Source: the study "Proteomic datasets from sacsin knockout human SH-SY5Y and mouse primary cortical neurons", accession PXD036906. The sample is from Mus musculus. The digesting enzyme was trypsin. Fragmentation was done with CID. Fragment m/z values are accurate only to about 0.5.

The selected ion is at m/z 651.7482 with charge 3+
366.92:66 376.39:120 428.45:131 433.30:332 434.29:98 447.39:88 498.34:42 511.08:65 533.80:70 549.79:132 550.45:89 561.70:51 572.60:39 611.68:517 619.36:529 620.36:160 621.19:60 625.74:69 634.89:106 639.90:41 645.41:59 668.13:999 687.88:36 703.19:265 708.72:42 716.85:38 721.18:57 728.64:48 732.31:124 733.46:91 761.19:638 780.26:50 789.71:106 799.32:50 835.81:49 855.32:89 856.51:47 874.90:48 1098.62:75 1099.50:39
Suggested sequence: GLIDVK[TMT6plex]PLGVIWGK[TMT6plex]
Est. probability: 99%
PTMs: a TMT 6/10/11-plex tag on K6 and a TMT 6/10/11-plex tag on K14; Formula: C88[13C]8H159N19[15N]2O21; Theoretical neutral mass: 1952.2228 Da; Precursor error: -0.0 ppm; Share of listed intensity explained: 75%; Cleavages seen: 7 of 13; Taxon: Mus musculus; Observed mass: 1952.223 Da; Residues the ladder does not order: G1-I3, D4-V5, P7-V10
Annotation: 366.92 is y4++ | 376.39 is y1+ | 428.45 is b6++ | 433.30 is y2+ | 434.29 is y2+ isotope | 498.34 is b5+ | 549.79 is y8++ | 611.68 is b10++ | 619.36 is y3+ | 620.36 is y3+ isotope | 668.13 is b11++ | 728.64 is y9++ | 732.31 is y4+ | 761.19 is b12++ | 789.71 is b13++ | 835.81 is y11++ | 855.32 is b6+ | 856.51 is b6+ isotope | 1098.62 is y8+ | 1099.50 is y8+ isotope